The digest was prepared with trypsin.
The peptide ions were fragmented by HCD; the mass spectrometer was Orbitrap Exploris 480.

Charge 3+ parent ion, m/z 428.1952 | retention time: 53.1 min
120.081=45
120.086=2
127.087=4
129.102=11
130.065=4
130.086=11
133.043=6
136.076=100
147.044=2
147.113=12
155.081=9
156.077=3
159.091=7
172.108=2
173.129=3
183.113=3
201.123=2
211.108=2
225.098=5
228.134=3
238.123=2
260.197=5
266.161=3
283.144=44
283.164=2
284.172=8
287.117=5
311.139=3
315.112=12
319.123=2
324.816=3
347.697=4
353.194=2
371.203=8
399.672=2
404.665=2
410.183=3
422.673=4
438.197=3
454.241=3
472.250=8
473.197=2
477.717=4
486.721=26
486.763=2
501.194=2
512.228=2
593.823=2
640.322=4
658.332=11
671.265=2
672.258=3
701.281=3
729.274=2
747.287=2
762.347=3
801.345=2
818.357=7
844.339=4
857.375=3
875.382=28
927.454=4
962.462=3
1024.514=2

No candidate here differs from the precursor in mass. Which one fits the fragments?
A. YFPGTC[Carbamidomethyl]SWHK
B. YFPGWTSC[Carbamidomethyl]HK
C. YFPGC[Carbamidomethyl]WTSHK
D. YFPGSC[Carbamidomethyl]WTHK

C

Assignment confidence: 99%
Labelled peaks: imm F 120.081, internal PG-CO 127.087, y1-H2O 129.102, y1-NH3 130.086, imm C(cam) 133.043, imm Y 136.076, y1 147.113, internal PG 155.081, imm W 159.091, internal SH 225.098, y2-H2O 266.161, a2 283.144, y2 284.172, b2 311.139, internal PGC[Carbamidomethyl] 315.112, y8^3+ 324.816, y3-H2O 353.194, y3 371.203, y7^2+ 438.197, y4-H2O 454.241, y4 472.250, y8-H2O^2+ 477.717, y8^2+ 486.721, internal PGC[Carbamidomethyl]W 501.194, internal WTSH 512.228, y5-H2O 640.322, y5 658.332, y6 818.357, y7-H2O 857.375, y7 875.382